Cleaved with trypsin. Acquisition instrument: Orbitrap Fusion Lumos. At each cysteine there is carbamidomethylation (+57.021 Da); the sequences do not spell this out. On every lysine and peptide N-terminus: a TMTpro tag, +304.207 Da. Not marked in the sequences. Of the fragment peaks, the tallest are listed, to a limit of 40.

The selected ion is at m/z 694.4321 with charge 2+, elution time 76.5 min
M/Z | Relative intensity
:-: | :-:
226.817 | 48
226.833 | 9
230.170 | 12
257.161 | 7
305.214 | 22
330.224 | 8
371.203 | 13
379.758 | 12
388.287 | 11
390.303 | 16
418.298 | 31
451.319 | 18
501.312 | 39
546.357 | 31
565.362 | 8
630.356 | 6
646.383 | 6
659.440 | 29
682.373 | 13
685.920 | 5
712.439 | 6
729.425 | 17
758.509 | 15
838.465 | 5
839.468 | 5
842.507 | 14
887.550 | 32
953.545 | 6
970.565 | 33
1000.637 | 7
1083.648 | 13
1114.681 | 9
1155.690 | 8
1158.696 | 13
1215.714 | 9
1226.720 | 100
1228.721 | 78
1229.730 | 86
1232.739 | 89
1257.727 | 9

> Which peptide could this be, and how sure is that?
- LQIVELNVR [99%]

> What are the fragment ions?
257.161 y2-NH3, 305.214 cleaved tag, 371.203 y3-NH3, 390.303 a1, 418.298 b1, 501.312 y4, 546.357 b2, 630.356 y5, 659.440 b3, 685.920 p-NH3 2+, 729.425 y6, 758.509 b4, 842.507 y7, 887.550 b5, 953.545 y8-NH3, 970.565 y8, 1000.637 b6, 1114.681 b7

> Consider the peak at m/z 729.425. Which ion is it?
m/z 729.425 is identified as y6, representing the last 6 residues (VELNVR), charge 1+.

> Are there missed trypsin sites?
Missed sites: 0.